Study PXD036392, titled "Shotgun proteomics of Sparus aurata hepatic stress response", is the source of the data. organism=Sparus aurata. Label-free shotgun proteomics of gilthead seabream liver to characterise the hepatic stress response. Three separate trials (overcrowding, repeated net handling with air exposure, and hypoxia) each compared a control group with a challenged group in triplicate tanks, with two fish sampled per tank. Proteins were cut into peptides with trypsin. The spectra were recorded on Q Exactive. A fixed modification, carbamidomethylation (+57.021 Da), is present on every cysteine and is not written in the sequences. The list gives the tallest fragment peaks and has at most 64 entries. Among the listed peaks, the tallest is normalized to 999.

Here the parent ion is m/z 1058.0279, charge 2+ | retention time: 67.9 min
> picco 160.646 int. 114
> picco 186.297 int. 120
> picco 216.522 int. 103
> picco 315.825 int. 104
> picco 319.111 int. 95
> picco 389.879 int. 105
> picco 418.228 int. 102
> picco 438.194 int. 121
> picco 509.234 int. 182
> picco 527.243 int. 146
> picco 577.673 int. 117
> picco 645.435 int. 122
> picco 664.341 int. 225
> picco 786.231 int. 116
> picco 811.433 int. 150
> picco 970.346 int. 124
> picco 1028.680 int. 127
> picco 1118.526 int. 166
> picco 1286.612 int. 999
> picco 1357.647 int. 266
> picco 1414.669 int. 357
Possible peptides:
- LSTGATGLGAPANGPADAGPYTR [0.60]
- none of these [0.40]
Annotated peaks: y13 1286.612, y15 1414.669, y14 1357.647, y6 664.341, int(PADAGP) 509.234, y11 1118.526, b10-18 811.433